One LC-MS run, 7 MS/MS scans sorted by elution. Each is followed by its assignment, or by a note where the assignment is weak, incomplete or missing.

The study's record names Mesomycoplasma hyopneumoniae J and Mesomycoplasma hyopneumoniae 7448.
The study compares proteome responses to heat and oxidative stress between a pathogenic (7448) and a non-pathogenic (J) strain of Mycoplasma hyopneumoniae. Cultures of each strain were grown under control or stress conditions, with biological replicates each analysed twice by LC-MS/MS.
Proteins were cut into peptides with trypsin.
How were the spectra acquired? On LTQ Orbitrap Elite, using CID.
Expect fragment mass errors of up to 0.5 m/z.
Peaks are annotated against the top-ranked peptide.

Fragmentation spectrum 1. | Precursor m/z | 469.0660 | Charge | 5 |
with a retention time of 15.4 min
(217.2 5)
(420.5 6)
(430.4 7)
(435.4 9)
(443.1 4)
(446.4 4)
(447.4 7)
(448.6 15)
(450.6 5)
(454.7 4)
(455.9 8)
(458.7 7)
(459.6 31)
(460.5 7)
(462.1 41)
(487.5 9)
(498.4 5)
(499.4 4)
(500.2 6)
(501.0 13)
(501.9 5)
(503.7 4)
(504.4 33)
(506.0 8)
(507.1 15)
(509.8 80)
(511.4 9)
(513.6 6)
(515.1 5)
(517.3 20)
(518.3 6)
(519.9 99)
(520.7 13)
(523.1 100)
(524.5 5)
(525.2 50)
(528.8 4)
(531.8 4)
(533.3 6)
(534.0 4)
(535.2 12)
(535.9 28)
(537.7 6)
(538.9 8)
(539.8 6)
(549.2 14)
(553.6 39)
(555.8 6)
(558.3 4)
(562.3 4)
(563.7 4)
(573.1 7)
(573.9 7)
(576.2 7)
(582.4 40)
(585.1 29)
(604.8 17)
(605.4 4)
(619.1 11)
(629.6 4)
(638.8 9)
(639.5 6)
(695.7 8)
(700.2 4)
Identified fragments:
m/z 487.5: y4
m/z 582.4: y9(2+)
m/z 638.8: y10(2+) +L
m/z 695.7: y11(2+) +I
m/z 535.9: y13(3+) +SQ
m/z 619.1: b15(3+) or y15(3+)
Likeliest peptide: MINKHISQILYNRDQIKAR (fairly high, 85%)
PTMs: none
Molecular formula: C102H173N33O28S
From protein: Hypoxanthine phosphoribosyltransferase (hpt, Q4AA76)
Species: Mesomycoplasma hyopneumoniae

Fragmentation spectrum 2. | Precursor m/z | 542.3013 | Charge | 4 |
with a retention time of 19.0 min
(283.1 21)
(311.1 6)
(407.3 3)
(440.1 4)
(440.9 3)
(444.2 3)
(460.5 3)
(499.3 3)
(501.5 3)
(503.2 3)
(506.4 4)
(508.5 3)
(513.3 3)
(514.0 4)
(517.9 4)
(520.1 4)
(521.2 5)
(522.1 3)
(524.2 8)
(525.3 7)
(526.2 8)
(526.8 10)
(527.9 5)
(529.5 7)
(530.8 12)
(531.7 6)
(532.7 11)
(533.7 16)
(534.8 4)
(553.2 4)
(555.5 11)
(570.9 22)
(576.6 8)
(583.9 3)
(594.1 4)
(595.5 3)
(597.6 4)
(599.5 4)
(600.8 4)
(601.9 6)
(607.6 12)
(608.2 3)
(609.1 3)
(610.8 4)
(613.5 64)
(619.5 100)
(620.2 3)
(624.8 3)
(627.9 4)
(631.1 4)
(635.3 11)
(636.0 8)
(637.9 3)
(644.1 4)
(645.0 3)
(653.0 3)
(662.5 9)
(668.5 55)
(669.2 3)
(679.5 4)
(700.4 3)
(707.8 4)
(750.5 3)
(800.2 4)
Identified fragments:
m/z 444.2: y4
m/z 700.4: y6 +QK
m/z 570.9: y10(2+)
m/z 533.7: y14(3+)
m/z 576.6: y15(3+) +K
m/z 619.5: y16(3+) +E
m/z 311.1: b2 +YF
m/z 607.6: b15(3+)
m/z 613.5: y16-18(3+)
m/z 283.1: a2
m/z 555.5: b9-18(2+) or y5-17
m/z 635.3: y11(2+) or b16-18(3+)
m/z 668.5: y17(3+) or b11-18(2+)
Likeliest peptide: YFEKSNQETLILQKPTVK (fairly high, 90%)
PTMs: none
Molecular formula: C99H160N24O30
From protein: DNA-directed RNA polymerase subunit beta (rpoB, Q4A969)
Species: Mesomycoplasma hyopneumoniae

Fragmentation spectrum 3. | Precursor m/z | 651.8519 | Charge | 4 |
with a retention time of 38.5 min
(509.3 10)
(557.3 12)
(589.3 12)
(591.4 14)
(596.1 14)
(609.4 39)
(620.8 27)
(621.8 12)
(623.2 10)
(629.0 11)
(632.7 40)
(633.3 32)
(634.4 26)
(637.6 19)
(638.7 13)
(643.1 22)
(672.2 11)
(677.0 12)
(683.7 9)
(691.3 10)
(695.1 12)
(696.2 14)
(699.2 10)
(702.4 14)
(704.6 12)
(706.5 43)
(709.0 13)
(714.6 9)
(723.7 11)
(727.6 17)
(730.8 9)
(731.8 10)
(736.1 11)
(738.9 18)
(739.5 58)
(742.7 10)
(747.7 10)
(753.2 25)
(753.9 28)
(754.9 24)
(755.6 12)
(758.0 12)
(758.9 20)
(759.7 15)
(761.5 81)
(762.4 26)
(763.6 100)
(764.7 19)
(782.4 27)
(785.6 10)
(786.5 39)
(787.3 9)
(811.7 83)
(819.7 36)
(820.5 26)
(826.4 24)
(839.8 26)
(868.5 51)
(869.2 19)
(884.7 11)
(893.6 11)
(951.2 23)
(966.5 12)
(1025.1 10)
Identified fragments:
m/z 632.7: y11(2+)
m/z 706.5: y12(2+) +F
m/z 763.6: y13(2+) +N
m/z 893.6: y15(2+) +FL
m/z 951.2: y16(2+) +D
m/z 557.3: b5
m/z 966.5: b8 +FDF
m/z 714.6: b12(2+)
m/z 786.5: b20(3+)
Likeliest peptide: KMSPLFDFLNFSTSKNEKLETK (fairly high, 90%)
PTMs: none
Molecular formula: C118H186N28O36S
From protein: Putative Lppt protein (MHJ_0368, Q4A9W5)
Species: Mesomycoplasma hyopneumoniae

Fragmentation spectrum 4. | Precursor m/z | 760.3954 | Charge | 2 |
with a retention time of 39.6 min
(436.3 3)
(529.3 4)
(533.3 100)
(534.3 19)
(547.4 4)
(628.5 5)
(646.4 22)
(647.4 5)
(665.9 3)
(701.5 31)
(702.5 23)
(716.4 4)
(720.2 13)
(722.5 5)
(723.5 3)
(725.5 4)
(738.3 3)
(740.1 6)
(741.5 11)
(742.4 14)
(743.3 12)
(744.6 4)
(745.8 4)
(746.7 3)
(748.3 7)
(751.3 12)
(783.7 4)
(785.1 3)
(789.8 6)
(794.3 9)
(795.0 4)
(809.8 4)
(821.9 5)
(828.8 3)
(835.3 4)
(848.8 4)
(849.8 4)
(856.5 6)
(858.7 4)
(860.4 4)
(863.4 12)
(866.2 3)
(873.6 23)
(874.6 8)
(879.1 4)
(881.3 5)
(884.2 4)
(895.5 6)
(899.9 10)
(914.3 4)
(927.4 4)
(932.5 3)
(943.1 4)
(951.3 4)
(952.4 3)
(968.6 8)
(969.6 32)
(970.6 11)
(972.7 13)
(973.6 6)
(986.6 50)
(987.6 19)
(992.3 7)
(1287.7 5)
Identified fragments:
m/z 436.3: y4
m/z 533.3: y5 +P
m/z 873.6: y8 +LNI
m/z 972.7: y9 +V
m/z 665.9: y12(2+) +QTE
m/z 547.4: b5
m/z 986.6: b9
m/z 1287.7: b12 +PGF
m/z 529.3: b5-18
m/z 741.5: b7-18
m/z 742.4: b7-17
m/z 968.6: b9-18
m/z 969.6: b9-17
m/z 646.4: b6 or y6
m/z 751.3: precursor-18(2+)
m/z 534.3: y5 iso1
m/z 874.6: y8 iso1
m/z 970.6: b9-17 iso1
m/z 973.6: y9 iso1
m/z 987.6: b9 iso1
Likeliest peptide: GMQTEVLNIPGFGR with an M+1 precursor (fairly high, 90%)
PTMs: none
Molecular formula: C66H107N19O20S

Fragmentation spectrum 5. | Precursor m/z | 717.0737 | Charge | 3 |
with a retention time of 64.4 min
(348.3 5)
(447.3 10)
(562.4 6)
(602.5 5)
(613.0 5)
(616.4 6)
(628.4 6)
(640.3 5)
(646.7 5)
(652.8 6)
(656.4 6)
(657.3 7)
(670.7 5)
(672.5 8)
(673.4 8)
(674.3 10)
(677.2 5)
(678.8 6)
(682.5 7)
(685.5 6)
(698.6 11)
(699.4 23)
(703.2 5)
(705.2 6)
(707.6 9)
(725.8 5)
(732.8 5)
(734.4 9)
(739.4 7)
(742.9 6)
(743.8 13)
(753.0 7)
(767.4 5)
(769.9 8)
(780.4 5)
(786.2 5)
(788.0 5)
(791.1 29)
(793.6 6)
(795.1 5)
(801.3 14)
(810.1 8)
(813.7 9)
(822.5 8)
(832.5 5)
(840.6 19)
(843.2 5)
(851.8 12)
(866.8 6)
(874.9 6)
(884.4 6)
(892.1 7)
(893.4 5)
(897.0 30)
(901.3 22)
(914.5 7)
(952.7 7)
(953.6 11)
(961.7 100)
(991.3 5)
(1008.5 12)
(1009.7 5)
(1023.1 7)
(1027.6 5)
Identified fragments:
m/z 613.0: y11(2+)
m/z 734.4: y13(2+) +NE
m/z 791.1: y14(2+) +L
m/z 840.6: y15(2+) +V
m/z 897.0: y16(2+) +L
m/z 961.7: y17(2+) +E
m/z 682.5: b6
Likeliest peptide: NIELVLNEFFGITADVVKK (fairly high, 90%)
PTMs: none
Molecular formula: C100H161N23O29
From protein: Viral histone-like protein (himA, Q4AAR0)
Species: Mesomycoplasma hyopneumoniae

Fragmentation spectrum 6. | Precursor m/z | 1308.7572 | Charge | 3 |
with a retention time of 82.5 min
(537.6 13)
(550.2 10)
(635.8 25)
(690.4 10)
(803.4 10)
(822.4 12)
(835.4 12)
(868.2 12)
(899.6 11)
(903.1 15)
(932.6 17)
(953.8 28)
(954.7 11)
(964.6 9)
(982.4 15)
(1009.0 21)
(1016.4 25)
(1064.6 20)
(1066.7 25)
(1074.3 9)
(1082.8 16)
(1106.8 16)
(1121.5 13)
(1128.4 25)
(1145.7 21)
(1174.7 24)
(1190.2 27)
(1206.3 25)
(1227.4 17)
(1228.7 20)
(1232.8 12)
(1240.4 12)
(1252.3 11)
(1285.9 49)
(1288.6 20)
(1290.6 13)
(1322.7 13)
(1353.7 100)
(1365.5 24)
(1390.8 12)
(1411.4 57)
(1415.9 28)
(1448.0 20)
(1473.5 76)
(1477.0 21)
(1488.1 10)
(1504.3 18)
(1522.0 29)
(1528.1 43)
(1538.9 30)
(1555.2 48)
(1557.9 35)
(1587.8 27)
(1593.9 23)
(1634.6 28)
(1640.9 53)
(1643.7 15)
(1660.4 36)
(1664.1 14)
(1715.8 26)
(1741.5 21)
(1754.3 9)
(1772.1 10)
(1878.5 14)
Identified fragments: -
Likeliest peptide: unknown

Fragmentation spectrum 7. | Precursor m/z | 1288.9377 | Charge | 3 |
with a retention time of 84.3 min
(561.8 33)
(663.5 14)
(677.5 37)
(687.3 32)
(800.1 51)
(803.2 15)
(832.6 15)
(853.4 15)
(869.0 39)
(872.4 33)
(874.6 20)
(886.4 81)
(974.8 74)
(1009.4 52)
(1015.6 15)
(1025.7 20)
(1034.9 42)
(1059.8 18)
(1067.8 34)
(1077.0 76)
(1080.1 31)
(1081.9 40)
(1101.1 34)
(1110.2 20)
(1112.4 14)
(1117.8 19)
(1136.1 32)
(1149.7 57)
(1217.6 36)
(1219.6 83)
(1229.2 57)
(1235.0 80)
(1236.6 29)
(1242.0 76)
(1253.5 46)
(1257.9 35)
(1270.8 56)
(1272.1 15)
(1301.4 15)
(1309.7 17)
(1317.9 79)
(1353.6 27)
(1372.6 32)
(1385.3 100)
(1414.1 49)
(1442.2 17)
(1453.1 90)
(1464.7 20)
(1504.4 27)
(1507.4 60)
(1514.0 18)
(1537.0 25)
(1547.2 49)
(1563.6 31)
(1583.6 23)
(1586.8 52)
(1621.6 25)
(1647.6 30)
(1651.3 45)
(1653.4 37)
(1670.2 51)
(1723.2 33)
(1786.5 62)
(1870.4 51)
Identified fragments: -
Likeliest peptide: no peptide assigned